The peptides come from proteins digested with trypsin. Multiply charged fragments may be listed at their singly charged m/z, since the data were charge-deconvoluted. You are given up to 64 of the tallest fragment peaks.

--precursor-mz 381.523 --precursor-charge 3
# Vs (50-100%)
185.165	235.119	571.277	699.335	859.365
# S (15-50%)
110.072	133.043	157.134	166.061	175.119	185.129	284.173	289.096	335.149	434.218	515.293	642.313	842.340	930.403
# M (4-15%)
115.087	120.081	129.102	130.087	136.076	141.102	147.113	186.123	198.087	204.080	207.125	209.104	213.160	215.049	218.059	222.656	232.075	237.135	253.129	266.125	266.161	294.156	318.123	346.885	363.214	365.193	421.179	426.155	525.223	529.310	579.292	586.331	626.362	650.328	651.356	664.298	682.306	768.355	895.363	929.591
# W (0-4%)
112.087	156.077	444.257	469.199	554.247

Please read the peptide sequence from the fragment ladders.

The 3+ precursor at m/z 381.523 corresponds to a neutral mass of 1141.547 Da.

y-ion ladder, read starting at the C-terminus, from H2O plus a proton (19.018):
y1 175.119: +156.101 = R
y2 335.149: +160.030 = C(+57.02)
y3 434.218: +99.069 = V
y4 571.277: +137.059 = H
y5 642.313: +71.036 = A
y6 699.335: +57.022 = G
y7 859.365: +160.030 = C(+57.02)
y8 930.403: +71.038 = A
Remainder from the last y ion to MH+: 212.15 = a gap consistent with L/I + V

So far the sequence reads [gap 212.15]AC(cam)GAHVC(cam)R, with masses in place of the unread parts.

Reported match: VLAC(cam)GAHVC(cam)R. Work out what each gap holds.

Gap 212.15 -> VL (212.152)
Calculated mass 1141.548 Da; observed 1141.547 Da.

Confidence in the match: almost certain, 99%
Fragment assignments:
imm(H): 110.072
imm(R-NH3): 112.087
imm(C(cam)): 133.043
int LA-CO: 157.134
y1: 175.119
int LA: 185.129
a2: 185.165
int AC(cam)-CO: 204.080
int AH: 209.104
b2: 213.160
int C(cam)G: 218.059
int AC(cam): 232.075
int HV: 237.135
int GAH: 266.125
int AC(cam)G: 289.096
y2-NH3: 318.123
y2: 335.149
int GAHV: 365.193
int C(cam)GAH: 426.155
y3: 434.218
y4-NH3: 554.247
y4: 571.277
y5: 642.313
y6-NH3: 682.306
y6: 699.335
y7-NH3: 842.340
y7: 859.365
y8: 930.403